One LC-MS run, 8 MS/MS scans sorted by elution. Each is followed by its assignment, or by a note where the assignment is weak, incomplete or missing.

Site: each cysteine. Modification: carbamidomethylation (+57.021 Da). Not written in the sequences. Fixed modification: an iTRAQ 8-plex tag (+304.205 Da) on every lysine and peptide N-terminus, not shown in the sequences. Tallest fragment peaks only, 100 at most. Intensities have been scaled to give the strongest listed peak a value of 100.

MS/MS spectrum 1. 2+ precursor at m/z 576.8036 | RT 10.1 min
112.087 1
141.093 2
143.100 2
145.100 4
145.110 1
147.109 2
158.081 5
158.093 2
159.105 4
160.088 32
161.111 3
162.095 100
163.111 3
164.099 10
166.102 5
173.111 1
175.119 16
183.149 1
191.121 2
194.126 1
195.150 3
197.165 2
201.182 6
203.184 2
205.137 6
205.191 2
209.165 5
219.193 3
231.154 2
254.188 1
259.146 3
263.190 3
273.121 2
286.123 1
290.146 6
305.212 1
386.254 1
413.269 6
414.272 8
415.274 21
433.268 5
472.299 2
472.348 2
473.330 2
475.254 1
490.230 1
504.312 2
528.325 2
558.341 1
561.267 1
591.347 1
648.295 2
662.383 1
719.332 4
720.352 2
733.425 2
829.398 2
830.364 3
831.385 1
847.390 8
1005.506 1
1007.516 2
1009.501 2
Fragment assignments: 175.119 y_1 +R | 290.146 y_2 +D | 490.230 y_4 +AE | 561.267 y_5 +A | 648.295 y_6 +S | 719.332 y_7 +A | 433.268 b_1 +Q | 504.312 b_2 +A | 591.347 b_3 +S | 662.383 b_4 +A | 733.425 b_5 +A | 158.093 y_1-NH3 | 273.121 y_2-NH3 | 112.087 imm(R-NH3) | 305.212 whole tag
Assignment: QASAAEDR as its M+1 isotope
Certainty: 0.90
Share of listed intensity explained: 15% | Observed mass: 1151.593 Da (M+1 peak) | Order not shown by the fragments: none

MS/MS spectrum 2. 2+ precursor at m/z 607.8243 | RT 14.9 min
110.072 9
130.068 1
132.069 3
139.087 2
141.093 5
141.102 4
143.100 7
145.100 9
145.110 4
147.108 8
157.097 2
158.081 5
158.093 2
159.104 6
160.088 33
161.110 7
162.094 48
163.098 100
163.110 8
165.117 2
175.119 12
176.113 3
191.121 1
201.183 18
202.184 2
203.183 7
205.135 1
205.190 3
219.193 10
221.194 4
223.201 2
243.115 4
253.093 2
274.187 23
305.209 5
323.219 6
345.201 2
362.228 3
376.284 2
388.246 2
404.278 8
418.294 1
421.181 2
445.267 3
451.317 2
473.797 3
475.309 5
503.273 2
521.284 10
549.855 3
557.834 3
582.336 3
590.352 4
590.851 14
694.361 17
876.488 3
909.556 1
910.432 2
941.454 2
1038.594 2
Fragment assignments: 175.119 y_1 +R | 274.187 y_2 +V | 694.361 y_6 | 521.284 b_2 +TD | 941.454 b_6 | 158.093 y_1-NH3 | 503.273 b_2-H2O | 590.352 a_3 | 110.072 imm(H) | 305.209 whole tag
Assignment: TDPAHDVR
Certainty: 0.25
Also possible: other (confidence 0.75)
Observed mass: 1213.634 Da

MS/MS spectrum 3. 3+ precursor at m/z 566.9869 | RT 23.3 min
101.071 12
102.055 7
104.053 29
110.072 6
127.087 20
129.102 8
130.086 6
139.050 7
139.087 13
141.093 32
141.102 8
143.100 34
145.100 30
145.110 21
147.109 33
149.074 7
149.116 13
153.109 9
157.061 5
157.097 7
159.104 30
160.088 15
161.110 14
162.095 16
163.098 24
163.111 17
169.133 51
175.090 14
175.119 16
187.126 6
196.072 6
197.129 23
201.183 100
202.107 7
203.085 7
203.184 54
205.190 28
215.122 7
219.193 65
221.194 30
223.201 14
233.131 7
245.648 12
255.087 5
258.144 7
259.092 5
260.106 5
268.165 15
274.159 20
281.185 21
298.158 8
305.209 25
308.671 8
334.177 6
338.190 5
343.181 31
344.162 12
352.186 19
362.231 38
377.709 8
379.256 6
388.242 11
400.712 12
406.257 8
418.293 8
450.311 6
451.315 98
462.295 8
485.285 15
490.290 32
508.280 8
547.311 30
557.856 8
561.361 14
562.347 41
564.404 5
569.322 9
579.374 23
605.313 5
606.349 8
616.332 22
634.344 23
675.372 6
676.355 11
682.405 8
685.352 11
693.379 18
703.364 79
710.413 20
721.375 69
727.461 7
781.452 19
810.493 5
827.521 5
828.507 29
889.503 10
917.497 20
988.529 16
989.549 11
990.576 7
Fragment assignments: 451.315 y_1 +K | 579.374 y_2 +Q | 710.413 y_3 +M | 781.452 y_4 +A | 362.231 b_1 +G | 490.290 b_2 +Q | 547.311 b_3 +G | 634.344 b_4 +S | 721.375 b_5 +S | 917.497 b_7 +PV | 988.529 b_8 +A | 561.361 y_2-H2O | 562.347 y_2-NH3 | 616.332 b_4-H2O | 703.364 b_5-H2O | 462.295 a_2 | 606.349 a_4 | 693.379 a_5 | 889.503 a_7 | 268.165 int PVA | 101.071 imm(Q) | 104.053 imm(M) | 305.209 whole tag
Assignment: GQGSSPVAMQK as its M+1 isotope
Certainty: 0.99
Share of listed intensity explained: 36% | Observed mass: 1697.939 Da (M+1 peak) | Order not shown by the fragments: P6-V7

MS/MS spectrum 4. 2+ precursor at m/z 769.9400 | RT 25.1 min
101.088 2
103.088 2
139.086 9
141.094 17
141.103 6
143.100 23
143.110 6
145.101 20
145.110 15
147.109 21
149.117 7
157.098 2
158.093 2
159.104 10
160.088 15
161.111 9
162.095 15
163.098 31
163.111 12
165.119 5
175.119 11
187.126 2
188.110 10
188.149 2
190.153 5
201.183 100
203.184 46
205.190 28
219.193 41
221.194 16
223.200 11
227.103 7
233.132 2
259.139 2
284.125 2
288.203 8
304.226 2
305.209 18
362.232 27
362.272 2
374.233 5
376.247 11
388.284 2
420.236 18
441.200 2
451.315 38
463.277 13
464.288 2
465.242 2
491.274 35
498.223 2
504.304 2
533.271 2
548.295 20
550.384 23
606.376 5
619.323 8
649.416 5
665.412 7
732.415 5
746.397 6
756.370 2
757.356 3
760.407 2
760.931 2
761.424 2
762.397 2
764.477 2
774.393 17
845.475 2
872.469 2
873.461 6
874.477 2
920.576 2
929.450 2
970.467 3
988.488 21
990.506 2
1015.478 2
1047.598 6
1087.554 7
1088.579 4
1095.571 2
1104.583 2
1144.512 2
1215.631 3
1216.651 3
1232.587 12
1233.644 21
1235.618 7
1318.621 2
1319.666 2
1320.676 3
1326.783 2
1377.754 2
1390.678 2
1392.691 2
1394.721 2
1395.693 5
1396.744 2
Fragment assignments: 451.315 y_1 +K | 550.384 y_2 +V | 665.412 y_3 +D | 764.477 y_4 +V | 1047.598 y_7 +GPE | 362.232 b_1 +G | 491.274 b_2 +E | 548.295 b_3 +G | 774.393 b_5 +PE | 873.461 b_6 +V | 988.488 b_7 +D | 1087.554 b_8 +V | 374.233 y_4-NH3^2 | 756.370 b_5-H2O | 970.467 b_7-H2O | 463.277 a_2 | 746.397 a_5 | 760.931 precursor-NH3^2 | 284.125 int EGP | 305.209 whole tag
Assignment: GEGPEVDVK as its M+1 isotope
Certainty: 0.99
Share of listed intensity explained: 27% | Observed mass: 1537.865 Da (M+1 peak) | Order not shown by the fragments: P4-E5

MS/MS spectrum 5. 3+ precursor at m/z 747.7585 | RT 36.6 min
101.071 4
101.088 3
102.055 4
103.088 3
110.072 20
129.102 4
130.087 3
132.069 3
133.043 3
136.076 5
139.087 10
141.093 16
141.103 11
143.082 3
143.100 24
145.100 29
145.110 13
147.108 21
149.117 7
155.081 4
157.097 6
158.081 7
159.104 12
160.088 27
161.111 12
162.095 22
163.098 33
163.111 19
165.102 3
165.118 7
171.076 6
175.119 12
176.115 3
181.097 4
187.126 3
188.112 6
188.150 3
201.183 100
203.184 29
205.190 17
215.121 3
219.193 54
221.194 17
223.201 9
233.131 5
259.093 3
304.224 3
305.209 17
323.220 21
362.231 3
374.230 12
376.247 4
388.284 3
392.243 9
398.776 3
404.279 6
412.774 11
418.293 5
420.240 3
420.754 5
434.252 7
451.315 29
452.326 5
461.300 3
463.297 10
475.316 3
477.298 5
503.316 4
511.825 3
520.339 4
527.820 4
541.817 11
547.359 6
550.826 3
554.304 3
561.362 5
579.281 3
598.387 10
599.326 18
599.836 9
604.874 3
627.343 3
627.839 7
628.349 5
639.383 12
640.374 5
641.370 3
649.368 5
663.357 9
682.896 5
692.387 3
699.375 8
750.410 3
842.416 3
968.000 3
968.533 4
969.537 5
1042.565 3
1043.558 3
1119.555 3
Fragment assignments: 451.315 y_1 +K | 598.387 y_2 +F | 1119.555 y_7 | 392.243 b_1 +S | 412.774 b_2^2 +K | 461.300 b_3^2 +P | 511.825 b_4^2 +T | 561.362 b_5^2 +V | 604.874 b_6^2 +S | 503.316 b_4-NH3^2 | 639.383 b_7-H2O^2 | 682.896 b_8-H2O^2 | 102.055 imm(E) | 305.209 whole tag
Assignment: SKPTVSSSMEFK as its M+1 isotope
Certainty: 0.80
Also possible: other (confidence 0.20)
Observed mass: 2240.254 Da (M+1 peak)

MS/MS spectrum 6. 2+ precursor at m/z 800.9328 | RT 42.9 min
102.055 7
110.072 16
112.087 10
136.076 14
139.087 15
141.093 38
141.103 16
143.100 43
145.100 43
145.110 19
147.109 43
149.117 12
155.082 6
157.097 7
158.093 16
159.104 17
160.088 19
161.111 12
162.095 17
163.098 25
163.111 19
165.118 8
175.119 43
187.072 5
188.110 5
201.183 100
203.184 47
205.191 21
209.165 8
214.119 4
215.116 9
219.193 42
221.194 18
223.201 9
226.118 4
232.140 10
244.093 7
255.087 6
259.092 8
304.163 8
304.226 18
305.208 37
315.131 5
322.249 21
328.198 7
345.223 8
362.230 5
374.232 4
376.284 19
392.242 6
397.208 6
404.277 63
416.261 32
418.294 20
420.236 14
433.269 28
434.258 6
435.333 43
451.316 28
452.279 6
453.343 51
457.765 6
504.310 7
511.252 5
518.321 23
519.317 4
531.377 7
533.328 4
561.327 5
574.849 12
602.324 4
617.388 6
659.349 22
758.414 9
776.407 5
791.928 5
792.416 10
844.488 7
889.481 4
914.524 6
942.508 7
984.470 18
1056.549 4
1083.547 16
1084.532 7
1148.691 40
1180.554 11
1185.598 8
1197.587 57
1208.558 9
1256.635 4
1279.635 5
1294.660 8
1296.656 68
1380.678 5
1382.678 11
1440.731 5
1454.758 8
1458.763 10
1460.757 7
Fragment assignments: 175.119 y_1 +R | 232.140 y_2 +G | 345.223 y_3 +L | 416.261 y_4 +A | 602.324 y_6 +GE | 659.349 y_7 +G | 758.414 y_8 +V | 984.470 y_10 +D[-18.0106]E | 1083.547 y_11 +V | 1197.587 y_12 +N | 404.277 b_1 +V | 518.321 b_2 +N | 617.388 b_3 +V | 942.508 b_6 +D[-18.0106]EV | 1056.549 b_8 +GG | 1185.598 b_9 +E | 1256.635 b_10 +A | 158.093 y_1-NH3 | 215.116 y_2-NH3 | 328.198 y_3-NH3 | 1180.554 y_12-NH3 | 376.284 a_1 | 914.524 a_6 | 791.928 precursor-H2O^2 | 792.416 precursor-NH3^2 | 214.119 int VGG | 244.093 int GGE | 315.131 int GGEA | 102.055 imm(E) | 112.087 imm(R-NH3)
Assignment: VNVD[-18.0106]EVGGEALGR
Certainty: 0.45
Also possible: VNVDE[-18.0106]VGGEALGR (confidence 0.40)
Observed mass: 1599.851 Da

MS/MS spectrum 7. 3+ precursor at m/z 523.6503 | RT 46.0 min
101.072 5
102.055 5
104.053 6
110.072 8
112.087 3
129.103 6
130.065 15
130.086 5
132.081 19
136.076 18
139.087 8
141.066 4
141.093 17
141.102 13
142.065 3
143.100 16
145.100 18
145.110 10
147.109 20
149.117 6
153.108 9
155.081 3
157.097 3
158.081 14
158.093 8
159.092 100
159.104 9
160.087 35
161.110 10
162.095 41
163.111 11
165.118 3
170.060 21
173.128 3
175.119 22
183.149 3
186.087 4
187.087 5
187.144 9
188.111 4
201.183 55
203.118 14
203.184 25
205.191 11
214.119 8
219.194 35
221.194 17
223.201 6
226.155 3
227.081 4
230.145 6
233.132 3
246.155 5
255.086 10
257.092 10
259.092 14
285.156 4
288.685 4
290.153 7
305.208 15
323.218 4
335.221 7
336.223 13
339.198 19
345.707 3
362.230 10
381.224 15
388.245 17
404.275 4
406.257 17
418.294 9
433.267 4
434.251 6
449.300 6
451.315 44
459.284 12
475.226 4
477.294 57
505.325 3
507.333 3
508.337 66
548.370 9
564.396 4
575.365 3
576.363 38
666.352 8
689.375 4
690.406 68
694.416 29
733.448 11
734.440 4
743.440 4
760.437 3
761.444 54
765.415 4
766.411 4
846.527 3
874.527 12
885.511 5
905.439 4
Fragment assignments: 451.315 y_1 +K | 508.337 y_2 +G | 694.416 y_3 +W | 406.257 b_1 +T | 477.294 b_2 +A | 576.363 b_3 +V | 690.406 b_4 +N | 761.444 b_5 +A | 874.527 b_6 +L | 246.155 y_2-NH3^2 | 339.198 y_3-NH3^2 | 459.284 b_2-H2O | 743.440 b_5-H2O | 449.300 a_2 | 548.370 a_3 | 733.448 a_5 | 846.527 a_6 | 285.156 int AVN | 159.092 imm(W)
Assignment: TAVNALWGK as its M+1 isotope
Certainty: 0.99
Share of listed intensity explained: 41% | Observed mass: 1567.929 Da (M+1 peak) | Order not shown by the fragments: none

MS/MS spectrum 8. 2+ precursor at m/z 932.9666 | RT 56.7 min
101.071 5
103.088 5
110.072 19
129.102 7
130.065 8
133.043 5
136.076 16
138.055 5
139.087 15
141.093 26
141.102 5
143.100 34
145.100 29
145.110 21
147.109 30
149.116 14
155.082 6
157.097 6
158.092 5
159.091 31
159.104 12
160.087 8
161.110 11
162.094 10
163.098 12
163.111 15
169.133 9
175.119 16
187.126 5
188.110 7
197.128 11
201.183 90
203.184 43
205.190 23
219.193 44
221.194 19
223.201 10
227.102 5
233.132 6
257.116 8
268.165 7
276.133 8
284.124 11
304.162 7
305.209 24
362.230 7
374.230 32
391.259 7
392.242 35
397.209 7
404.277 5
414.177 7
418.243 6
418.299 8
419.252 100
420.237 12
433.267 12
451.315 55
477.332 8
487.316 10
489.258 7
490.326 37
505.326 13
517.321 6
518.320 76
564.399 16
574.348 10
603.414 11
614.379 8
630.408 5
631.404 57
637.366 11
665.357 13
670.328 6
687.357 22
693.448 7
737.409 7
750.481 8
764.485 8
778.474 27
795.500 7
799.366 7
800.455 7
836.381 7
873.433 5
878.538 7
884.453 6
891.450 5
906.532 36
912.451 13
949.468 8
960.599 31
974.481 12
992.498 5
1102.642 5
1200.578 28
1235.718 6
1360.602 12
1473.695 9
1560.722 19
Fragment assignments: 175.119 y_1 +R | 489.258 y_4 +WAG | 687.357 y_6 +PT | 873.433 y_7 +W | 974.481 y_8 +T | 1200.578 y_10 +PE | 1360.602 y_11 +C | 1473.695 y_12 +L | 392.242 b_1 +S | 505.326 b_2 +L | 665.357 b_3 +C | 891.450 b_5 +PE | 992.498 b_6 +T | 158.092 y_1-NH3 | 670.328 y_6-NH3 | 487.316 b_2-H2O | 477.332 a_2 | 637.366 a_3 | 133.043 imm(C(cam)) | 159.091 imm(W) | 305.209 whole tag
Assignment: SLCPETWPTWAGR
Certainty: 0.99
Precursor mass error: -3.1 ppm | Share of listed intensity explained: 18% | Observed mass: 1863.919 Da | Order not shown by the fragments: P4-E5, P8-T9, W10-G12

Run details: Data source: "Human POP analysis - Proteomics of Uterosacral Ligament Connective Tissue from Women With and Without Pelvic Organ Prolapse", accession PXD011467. Sampled organism(s): Homo sapiens. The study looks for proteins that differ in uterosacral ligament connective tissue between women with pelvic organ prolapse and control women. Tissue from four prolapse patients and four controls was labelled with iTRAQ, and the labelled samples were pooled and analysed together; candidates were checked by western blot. Sample conditions: material: uterosacral ligament connective tissue. Protease for the digest: trypsin. What were the spectra measured on? Q Exactive.